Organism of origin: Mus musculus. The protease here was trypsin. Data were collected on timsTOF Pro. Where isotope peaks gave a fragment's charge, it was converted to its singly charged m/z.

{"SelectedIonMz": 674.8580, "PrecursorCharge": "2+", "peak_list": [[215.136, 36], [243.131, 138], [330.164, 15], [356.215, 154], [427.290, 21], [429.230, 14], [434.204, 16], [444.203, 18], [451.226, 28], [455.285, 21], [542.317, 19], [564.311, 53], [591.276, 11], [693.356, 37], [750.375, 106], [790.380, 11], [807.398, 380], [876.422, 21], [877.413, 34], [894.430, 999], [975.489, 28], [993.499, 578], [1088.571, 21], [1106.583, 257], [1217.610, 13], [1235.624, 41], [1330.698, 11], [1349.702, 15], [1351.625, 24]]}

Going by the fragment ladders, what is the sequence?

The precursor appears at m/z 674.8580 with charge 2+; its neutral mass is 1347.701 Da.

y fragments, read from the C-terminus, starting with one water and one proton (19.018):
y? 451.226: +432.208 = a gap, left open
y? 564.311: +113.085 = L/I
y? 693.356: +129.045 = E
y? 750.375: +57.019 = G
y? 807.398: +57.023 = G
y? 894.430: +87.032 = S
y? 993.499: +99.069 = V
y? 1106.583: +113.084 = L/I
y? 1235.624: +129.041 = E
From the last y ion to the whole peptide (MH+): 113.08 = L/I

b ions in order from the N-terminus, measured from a proton (1.007):
b2 243.131: +242.124 = a mass that would fit E + L/I, or K + N
b3 356.215: +113.084 = L/I
b4 455.285: +99.070 = V
b5 542.317: +87.032 = S

Result: LELVSGGEL[432.208 Da], incomplete where a mass is shown. Leu and Ile weigh the same, so both are written L.

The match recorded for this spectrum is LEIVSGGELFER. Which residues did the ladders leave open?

432.208: FER, 432.212 by calculation
The whole peptide comes to 1347.703 Da, against 1347.701 measured.

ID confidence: very high
Marked peaks: 451.226 = y3+; 564.311 = y4+; 693.356 = y5+; 750.375 = y6+; 807.398 = y7+; 894.430 = y8+; 993.499 = y9+; 1106.583 = y10+; 1235.624 = y11+; 243.131 = b2+; 356.215 = b3+; 455.285 = b4+; 542.317 = b5+; 434.204 = y3-NH3+; 876.422 = y8-H2O+; 975.489 = y9-H2O+; 1088.571 = y10-H2O+; 1217.610 = y11-H2O+; 215.136 = a2+; 427.290 = a4+; 429.230 = internal-EIVS